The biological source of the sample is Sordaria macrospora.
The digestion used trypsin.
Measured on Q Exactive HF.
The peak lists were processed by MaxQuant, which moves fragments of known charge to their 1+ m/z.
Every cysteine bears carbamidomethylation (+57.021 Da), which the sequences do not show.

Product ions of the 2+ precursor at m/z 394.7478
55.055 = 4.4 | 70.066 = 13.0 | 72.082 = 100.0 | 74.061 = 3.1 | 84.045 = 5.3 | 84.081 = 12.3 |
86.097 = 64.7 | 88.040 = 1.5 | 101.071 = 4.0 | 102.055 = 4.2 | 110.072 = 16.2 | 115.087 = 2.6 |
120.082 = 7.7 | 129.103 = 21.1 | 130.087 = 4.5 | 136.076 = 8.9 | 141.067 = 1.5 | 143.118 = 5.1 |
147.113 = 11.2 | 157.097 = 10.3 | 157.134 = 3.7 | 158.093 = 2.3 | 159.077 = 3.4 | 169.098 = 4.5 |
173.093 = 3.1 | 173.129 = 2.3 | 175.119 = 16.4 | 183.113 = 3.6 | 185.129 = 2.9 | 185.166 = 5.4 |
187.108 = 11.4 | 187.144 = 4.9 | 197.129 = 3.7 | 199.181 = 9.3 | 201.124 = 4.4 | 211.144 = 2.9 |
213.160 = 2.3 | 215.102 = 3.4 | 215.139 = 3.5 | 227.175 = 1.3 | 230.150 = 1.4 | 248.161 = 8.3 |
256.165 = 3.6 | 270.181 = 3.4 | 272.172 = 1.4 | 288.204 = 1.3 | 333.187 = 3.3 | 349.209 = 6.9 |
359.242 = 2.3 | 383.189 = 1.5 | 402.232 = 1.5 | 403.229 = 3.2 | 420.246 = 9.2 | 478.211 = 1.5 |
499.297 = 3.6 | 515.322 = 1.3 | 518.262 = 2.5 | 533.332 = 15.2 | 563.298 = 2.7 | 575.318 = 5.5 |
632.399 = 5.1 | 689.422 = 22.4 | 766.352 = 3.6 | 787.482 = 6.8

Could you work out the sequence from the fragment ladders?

The precursor m/z of 394.7478 at charge 2+ translates to a neutral mass of 787.481 Da.

The y series goes from the C-terminus, and its starting value is water plus a proton (19.018):
y1 147.113: +128.095 = K
y2 248.161: +101.048 = T
y3 349.209: +101.048 = T
y4 420.246: +71.037 = A
y5 533.332: +113.086 = L/I
y6 632.399: +99.067 = V
y7 689.422: +57.023 = G
From the final y ion to the full peptide (MH+): 99.07 = V

b ions read from the N-terminal end; the starting point is a proton (1.007):
b? 157.097: +156.090 = maybe R, or G + V; order not shown
b? 256.165: +99.068 = V

The matched peptide is VGVLATTK, calculated mass 787.480 Da. Caveat: nothing in these steps tells L from I.

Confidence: 99%
Fragment ions: imm. V (72.082); imm. T (74.061); imm. K-NH3 (84.081); imm. L/I (86.097); a2 (129.103); y1-NH3 (130.087); y1 (147.113); b2 (157.097); LA-CO internal (157.134); AT internal (173.093); LA internal (185.129); VL-CO internal (185.166); VL internal (213.160); y2-H2O (230.150); y2 (248.161); b3 (256.165); GVL internal (270.181); y3 (349.209); y4-H2O (402.232); y4 (420.246); y5-H2O (515.322); y5 (533.332); y6 (632.399); y7 (689.422)